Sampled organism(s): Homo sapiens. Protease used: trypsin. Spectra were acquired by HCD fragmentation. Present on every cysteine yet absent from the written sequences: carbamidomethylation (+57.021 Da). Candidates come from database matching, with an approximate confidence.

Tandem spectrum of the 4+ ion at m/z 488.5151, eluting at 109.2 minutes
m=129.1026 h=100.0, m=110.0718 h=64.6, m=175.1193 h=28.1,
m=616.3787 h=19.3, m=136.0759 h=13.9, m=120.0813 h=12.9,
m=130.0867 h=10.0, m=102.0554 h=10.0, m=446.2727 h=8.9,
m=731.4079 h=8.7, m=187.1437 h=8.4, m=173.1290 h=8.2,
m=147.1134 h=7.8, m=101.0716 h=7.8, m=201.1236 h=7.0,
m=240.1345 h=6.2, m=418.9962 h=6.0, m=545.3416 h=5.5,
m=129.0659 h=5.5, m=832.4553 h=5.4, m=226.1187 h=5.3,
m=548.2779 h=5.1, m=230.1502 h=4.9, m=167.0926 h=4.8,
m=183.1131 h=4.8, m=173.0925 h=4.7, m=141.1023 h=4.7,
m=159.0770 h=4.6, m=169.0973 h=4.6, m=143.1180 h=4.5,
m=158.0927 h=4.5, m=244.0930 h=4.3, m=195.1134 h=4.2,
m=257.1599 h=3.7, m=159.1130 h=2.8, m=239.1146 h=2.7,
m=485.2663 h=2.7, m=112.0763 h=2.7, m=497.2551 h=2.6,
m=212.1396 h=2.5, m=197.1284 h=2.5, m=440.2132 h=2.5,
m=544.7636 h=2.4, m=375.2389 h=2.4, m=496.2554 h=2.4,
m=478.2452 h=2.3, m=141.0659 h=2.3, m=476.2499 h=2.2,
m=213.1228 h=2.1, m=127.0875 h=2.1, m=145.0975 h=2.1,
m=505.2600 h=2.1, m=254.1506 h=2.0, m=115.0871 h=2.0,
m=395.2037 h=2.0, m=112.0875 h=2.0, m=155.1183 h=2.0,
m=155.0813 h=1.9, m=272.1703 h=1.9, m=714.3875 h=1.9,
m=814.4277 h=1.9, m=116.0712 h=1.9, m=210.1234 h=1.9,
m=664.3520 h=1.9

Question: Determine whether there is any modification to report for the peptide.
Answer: Reportable modification: yes; deamidation on N13.

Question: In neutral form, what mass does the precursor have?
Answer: 1950.031 Da, where the mass equals 4 times (m/z − 1.00728).

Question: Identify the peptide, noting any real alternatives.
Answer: TKASVHTLSGHTN[+0.9840]AVATVR
Confidence: 0.99
Alternative assignments: none in contention

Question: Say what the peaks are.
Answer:
- 175.1193: y1
- 375.2389: y3
- 446.2727: y4
- 545.3416: y5
- 616.3787: y6
- 731.4079: y7
- 832.4553: y8
- 664.3520: y13++
- 230.1502: b2
- 158.0927: y1-NH3
- 257.1599: y2-NH3
- 476.2499: y9-H2O++
- 505.2600: y10-NH3++
- 548.2779: y11-H2O++
- 212.1396: b2-H2O
- 213.1228: b2-NH3
- 395.2037: internal ASVH
- 110.0718: immonium H
- 112.0875: immonium R-NH3

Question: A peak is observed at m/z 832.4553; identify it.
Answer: The ion at m/z 832.4553 is y8, corresponding to the last 8 residues (TNAVATVR), charge 1+.